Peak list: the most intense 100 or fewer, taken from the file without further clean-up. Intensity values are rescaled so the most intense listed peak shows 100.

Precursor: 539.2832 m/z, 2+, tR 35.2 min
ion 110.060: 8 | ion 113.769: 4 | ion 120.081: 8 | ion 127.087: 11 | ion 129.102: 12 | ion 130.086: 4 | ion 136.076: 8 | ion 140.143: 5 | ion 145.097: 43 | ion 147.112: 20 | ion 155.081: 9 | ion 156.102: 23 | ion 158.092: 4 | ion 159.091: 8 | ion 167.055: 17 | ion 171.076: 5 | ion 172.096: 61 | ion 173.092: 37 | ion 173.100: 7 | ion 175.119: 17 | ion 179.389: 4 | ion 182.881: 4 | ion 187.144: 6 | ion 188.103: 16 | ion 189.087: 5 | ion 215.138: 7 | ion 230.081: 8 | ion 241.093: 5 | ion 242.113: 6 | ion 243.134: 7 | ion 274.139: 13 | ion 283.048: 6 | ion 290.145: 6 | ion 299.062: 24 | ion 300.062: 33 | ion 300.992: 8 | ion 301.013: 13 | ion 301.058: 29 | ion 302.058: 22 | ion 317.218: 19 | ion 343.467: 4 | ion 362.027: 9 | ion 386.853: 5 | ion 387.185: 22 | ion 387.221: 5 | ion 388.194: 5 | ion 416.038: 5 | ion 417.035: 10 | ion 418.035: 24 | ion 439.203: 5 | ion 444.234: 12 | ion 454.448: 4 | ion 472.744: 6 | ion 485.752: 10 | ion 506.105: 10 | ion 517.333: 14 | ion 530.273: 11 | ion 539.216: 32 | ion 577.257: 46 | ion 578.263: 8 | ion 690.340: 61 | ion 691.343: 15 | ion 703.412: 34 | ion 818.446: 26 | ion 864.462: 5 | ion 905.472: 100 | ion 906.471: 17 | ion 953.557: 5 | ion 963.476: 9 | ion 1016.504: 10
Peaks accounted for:
* 147.112 = y1+
* 317.218 = y3+
* 517.333 = y4+
* 703.412 = y5+
* 818.446 = y6+
* 905.472 = y7+
* 173.092 = b2+
* 129.102 = y1-H2O+
* 130.086 = y1-NH3+
* 444.234 = y7-H2O++
* 155.081 = b2-H2O+
* 242.113 = b3-H2O+
* 145.097 = a2+
* 530.273 = precursor-H2O++
* 159.091 = imm(W)
* 906.471 = y7+ M+1
Leading candidate: ATSDWK(lac)GLK
Est. probability: 90%
Mods: lactylation on K6 | Calculated monoisotopic mass: 1076.5502 Da | Intensity explained: 34% | Bond coverage: 6 of 8 | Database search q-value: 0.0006 | Stretches of unproven order: A1-T2, G7-L8

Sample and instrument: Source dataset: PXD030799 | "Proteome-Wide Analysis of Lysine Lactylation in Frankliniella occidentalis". The origin of the sample is Frankliniella sp. BIOUG14947-G11. The sample: material: whole insect; extract: anti-lactyllysine immunoaffinity enrichment. The digesting enzyme was trypsin. Instrument and fragmentation method: Q Exactive HF, HCD.